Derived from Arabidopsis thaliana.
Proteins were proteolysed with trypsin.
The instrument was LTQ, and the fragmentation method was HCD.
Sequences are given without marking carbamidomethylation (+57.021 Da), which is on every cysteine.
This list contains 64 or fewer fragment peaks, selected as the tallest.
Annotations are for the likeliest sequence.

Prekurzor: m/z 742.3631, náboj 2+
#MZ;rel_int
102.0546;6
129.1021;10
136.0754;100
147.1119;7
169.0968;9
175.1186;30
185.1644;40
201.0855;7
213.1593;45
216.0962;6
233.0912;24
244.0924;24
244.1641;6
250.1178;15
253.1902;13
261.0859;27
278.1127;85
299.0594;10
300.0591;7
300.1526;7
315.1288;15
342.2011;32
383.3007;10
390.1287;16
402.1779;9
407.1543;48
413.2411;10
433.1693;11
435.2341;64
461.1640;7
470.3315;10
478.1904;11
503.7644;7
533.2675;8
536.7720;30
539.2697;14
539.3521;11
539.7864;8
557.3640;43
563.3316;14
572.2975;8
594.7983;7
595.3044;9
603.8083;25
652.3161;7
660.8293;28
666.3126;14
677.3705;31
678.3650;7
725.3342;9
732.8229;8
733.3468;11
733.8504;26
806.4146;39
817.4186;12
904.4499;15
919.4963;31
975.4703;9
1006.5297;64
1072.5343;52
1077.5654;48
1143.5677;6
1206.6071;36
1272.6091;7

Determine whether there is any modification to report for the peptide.
None.

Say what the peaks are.
mz,ion
102.0546,immonium E
136.0754,immonium Y
175.1186,y1
201.0855,internal EA
216.0962,internal NE-CO
244.0924,internal NE
250.1178,a2
261.0859,b2-NH3
278.1127,b2
315.1288,internal NEA
390.1287,b3-NH3
407.1543,b3
435.2341,y3
461.1640,b4-NH3
478.1904,b4
503.7644,y8 2+
563.3316,y4
594.7983,y10-H2O 2+
595.3044,y10-H2O 2+ 13C
603.8083,y10 2+
652.3161,y11-NH3 2+
660.8293,y11 2+
677.3705,y5
733.8504,prec-NH3 2+
806.4146,y6
919.4963,y7
1006.5297,y8
1077.5654,y9
1206.6071,y10

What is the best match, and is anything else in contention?
YNEASLENKPYR
Conf.: near certain, 99%
Other contenders: n/a